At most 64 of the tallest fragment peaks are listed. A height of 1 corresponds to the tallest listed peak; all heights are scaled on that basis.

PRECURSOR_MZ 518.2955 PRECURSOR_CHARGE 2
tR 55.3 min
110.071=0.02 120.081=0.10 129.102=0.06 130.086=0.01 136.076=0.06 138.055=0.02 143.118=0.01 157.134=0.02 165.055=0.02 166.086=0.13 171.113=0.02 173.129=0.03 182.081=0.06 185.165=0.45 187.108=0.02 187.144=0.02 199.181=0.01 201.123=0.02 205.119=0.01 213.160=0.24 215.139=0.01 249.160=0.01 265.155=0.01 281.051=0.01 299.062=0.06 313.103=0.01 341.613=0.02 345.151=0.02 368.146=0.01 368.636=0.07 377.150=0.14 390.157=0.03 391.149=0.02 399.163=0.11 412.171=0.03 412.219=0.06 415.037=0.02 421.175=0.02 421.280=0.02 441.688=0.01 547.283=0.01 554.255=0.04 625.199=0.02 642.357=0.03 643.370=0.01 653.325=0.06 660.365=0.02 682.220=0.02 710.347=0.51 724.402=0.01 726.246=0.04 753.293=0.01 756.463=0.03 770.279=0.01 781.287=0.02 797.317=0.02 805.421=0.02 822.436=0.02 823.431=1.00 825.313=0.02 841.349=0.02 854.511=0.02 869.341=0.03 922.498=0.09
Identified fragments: 182.081 = y1 +Y, 554.255 = y4 +RES, 653.325 = y5 +V, 710.347 = y6 +G, 823.431 = y7 +I, 412.219 = y7^2, 922.498 = y8 +V, 213.160 = b2 +LV, 854.511 = b8, 805.421 = y7-H2O, 185.165 = a2, 143.118 = int IG-CO, 171.113 = int IG, 136.076 = immonium Y
Best hit: LVIGVRESY
Estimated probability: 99%
Other contenders: none in contention
PTMs: none
Chemical formula: C47H78N12O14
Calculated mass: 1034.5760 Da
Precursor error: +0.4 ppm
Explained intensity: 64%
Source protein: Cullin-5 (CUL5, Q93034)
Protein positions: 176-184
Protein's organism: Homo sapiens
Measured neutral mass: 1034.576 Da
Residues the ladder does not order: R6-S8

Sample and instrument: The sample was prepared from Homo sapiens. Sample details: extract: HLA-I bound peptides (immunoprecipitation). Proteolytic digestion was not part of the sample preparation. Recorded with HCD fragmentation (instrument: Orbitrap Fusion Lumos).